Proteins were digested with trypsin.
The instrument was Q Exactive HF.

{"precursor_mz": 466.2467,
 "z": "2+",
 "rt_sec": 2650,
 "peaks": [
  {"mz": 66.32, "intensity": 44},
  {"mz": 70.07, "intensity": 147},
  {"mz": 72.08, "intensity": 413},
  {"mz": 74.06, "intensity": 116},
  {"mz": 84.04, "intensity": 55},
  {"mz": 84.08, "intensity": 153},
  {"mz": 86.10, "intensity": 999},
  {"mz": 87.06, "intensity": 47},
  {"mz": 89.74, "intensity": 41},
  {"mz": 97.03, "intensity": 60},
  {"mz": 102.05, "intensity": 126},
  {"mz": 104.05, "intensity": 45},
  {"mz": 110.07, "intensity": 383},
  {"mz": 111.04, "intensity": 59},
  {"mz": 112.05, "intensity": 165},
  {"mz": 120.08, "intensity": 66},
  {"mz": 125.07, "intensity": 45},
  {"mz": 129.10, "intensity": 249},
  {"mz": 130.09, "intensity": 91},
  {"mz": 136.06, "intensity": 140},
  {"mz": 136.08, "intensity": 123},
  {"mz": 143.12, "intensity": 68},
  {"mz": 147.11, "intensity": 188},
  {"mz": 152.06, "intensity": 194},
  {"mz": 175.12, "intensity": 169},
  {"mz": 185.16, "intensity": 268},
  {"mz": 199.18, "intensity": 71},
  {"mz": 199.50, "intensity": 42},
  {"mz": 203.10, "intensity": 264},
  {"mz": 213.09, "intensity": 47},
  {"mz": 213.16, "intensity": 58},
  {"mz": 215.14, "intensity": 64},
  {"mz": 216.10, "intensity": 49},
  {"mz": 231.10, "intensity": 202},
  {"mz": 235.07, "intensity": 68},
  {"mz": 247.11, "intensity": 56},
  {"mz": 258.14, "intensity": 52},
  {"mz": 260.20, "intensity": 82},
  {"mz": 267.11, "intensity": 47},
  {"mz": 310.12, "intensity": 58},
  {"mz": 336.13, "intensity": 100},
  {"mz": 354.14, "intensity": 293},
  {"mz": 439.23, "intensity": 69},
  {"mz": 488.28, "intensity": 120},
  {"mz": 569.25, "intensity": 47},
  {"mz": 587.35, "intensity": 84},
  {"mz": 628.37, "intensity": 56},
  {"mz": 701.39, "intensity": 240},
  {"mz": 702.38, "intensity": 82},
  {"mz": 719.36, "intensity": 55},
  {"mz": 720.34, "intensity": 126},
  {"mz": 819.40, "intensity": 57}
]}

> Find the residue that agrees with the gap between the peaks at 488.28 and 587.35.
Observed 99.07, residue mass 99.07, matched to valine (V).

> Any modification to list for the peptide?
None.

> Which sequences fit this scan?
TENVEALR (almost certain, 99%)

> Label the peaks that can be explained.
imm(V) = 72.08, a1 = 74.06, imm(E-H2O) = 84.04, imm(L/I) = 86.10, imm(N) = 87.06, imm(E) = 102.05, y1 = 175.12, a2 = 203.10, b2-H2O = 213.09, b2 = 231.10, y4 = 488.28, y5 = 587.35, y6 = 701.39